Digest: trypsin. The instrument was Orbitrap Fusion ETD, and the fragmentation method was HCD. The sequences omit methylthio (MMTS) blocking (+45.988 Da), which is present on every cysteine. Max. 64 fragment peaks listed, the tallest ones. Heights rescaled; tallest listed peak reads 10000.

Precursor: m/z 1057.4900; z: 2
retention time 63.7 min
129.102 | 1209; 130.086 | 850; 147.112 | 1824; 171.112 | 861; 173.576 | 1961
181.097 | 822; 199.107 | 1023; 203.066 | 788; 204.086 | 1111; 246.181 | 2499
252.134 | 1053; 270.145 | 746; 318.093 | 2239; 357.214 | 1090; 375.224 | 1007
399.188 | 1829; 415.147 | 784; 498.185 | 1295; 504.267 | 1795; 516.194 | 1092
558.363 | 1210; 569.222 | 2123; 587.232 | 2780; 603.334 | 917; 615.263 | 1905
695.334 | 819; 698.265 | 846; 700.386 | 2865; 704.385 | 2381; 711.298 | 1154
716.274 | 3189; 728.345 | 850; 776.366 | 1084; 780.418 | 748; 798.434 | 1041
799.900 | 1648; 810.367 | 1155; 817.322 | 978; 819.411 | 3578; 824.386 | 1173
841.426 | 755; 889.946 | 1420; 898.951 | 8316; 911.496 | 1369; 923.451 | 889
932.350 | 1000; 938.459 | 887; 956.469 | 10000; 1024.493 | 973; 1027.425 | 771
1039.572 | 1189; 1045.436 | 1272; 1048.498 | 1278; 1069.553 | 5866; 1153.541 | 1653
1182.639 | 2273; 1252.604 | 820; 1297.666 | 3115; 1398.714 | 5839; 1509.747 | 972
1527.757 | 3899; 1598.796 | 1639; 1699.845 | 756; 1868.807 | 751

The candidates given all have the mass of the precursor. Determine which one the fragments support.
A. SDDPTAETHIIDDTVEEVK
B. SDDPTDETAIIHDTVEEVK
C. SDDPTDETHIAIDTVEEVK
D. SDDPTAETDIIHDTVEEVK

Option D, SDDPTAETDIIHDTVEEVK. Matched ions (b and y): 23 for A, 21 for B, 17 for C and 27 for D.

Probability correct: 99%
Peak assignments:
mz,ion
129.102,y(1)-H2O
130.086,y(1)-NH3
147.112,y(1)
171.112,int(PT-CO)
181.097,int(PT-H2O)
199.107,int(PT)
203.066,b(2)
246.181,y(2)
252.134,int(PTA-H2O)
270.145,int(PTA)
318.093,b(3)
357.214,y(3)-H2O
375.224,y(3)
399.188,int(PTAE)
415.147,b(4)
498.185,b(5)-H2O
504.267,y(4)
516.194,b(5)
569.222,b(6)-H2O
587.232,b(6)
603.334,y(5)
615.263,int(PTAETD)
698.265,b(7)-H2O
704.385,y(6)
716.274,b(7)
799.900,y(14)(2+)
817.322,b(8)
819.411,y(7)
841.426,y(15)-H2O(2+)
889.946,y(16)-H2O(2+)
898.951,y(16)(2+)
932.350,b(9)
938.459,y(8)-H2O
956.469,y(8)
1027.425,b(10)-H2O
1045.436,b(10)
1048.498,parent-H2O(2+)
1069.553,y(9)
1182.639,y(10)
1297.666,y(11)
1398.714,y(12)
1509.747,y(13)-H2O
1527.757,y(13)
1598.796,y(14)
1699.845,y(15)
1868.807,b(17)